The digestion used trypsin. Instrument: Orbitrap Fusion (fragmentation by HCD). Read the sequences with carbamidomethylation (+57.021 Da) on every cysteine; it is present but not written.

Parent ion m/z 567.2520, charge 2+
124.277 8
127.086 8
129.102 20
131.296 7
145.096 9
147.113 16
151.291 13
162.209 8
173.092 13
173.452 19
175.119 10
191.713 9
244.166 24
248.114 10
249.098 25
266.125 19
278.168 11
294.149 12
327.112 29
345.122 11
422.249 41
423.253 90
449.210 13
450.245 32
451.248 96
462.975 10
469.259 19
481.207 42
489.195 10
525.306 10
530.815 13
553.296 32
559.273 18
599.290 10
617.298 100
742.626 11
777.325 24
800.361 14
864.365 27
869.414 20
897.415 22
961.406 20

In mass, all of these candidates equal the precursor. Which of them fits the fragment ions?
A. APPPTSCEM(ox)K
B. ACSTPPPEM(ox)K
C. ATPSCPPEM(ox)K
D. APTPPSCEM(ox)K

C, namely ATPSCPPEM(ox)K.

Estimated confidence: confident, 99%
Labelled peaks:
147.113,y1
294.149,y2
617.298,y5
777.325,y6
864.365,y7
961.406,y8
481.207,y8^2+
173.092,b2
129.102,y1-H2O
553.296,y5-CH4SO
599.290,y5-H2O
800.361,y7-CH4SO
897.415,y8-CH4SO
449.210,y8-CH4SO^2+
145.096,a2
327.112,int(PSC-H2O)
345.122,int(PSC)